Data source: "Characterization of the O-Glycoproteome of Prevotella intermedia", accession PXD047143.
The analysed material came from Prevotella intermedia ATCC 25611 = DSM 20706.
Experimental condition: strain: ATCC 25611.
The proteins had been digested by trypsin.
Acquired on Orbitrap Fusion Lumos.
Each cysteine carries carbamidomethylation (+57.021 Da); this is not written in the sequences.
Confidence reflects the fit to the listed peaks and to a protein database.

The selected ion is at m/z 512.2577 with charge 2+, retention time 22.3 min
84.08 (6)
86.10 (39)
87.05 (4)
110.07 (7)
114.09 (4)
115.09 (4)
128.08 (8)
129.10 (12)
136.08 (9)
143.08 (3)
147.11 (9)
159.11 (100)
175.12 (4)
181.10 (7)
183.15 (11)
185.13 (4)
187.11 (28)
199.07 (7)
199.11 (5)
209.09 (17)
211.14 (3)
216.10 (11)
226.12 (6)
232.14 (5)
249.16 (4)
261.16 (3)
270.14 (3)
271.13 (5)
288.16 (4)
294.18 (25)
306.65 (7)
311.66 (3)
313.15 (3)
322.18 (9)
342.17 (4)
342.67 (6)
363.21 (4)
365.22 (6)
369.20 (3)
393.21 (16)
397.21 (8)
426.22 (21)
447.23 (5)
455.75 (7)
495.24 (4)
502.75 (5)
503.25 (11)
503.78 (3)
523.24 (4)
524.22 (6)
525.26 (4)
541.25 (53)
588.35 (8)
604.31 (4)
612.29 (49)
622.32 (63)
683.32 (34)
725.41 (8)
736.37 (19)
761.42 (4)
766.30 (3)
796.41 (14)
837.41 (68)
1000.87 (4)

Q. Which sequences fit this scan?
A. SVTNPQSYK (prob. 0.99)

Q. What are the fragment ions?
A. 84.08 is imm(K-NH3) | 87.05 is imm(N) | 129.10 is y1-H2O | 136.08 is imm(Y) | 147.11 is y1 | 159.11 is a2 | 187.11 is b2 | 216.10 is int TN | 226.12 is int PQ | 270.14 is b3-H2O | 288.16 is b3 | 311.66 is y5++ | 313.15 is int TNP | 397.21 is y3 | 503.25 is p-H2O++ | 525.26 is y4 | 604.31 is y5-H2O | 622.32 is y5 | 736.37 is y6 | 837.41 is y7

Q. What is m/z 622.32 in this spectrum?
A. The peak at m/z 622.32 comes from y5, that is, the last 5 residues (PQSYK), charge 1+.

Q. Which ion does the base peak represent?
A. The m/z 159.11 peak is a2, meaning the first 2 residues (SV), charge 1+, minus CO.

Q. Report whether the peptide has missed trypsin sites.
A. No, none.